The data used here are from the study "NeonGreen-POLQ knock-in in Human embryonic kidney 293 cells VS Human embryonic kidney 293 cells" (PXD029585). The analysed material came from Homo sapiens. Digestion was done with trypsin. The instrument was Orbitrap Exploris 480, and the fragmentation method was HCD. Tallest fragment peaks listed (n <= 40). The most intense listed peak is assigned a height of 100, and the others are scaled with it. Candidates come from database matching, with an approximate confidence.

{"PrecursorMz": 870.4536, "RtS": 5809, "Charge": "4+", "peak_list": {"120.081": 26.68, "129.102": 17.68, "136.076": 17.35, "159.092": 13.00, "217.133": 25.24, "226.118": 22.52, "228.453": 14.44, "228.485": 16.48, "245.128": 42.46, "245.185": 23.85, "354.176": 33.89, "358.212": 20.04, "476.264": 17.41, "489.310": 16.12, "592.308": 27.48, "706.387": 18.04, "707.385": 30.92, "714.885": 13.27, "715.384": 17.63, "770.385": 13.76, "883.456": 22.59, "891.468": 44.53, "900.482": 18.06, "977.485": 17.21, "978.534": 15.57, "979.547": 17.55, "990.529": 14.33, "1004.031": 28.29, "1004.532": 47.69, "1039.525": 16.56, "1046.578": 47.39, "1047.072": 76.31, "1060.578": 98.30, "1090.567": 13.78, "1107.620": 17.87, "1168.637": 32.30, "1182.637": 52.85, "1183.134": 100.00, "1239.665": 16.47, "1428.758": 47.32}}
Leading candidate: NSPVFELLPCGIIQGEPGAQPQLITFHPSFNK (prob. 0.60)
Interpreted peaks: 120.081 = immonium F; 129.102 = y1-H2O; 226.118 = internal-PGA; 354.176 = internal-QPQ; 592.308 = y5; 714.885 = y12^2; 715.384 = y12^2 iso1; 883.456 = b8-NH3; 891.468 = y16^2; 900.482 = b8; 977.485 = y8; 1039.525 = y19-H2O^2; 1090.567 = y9; 1428.758 = y12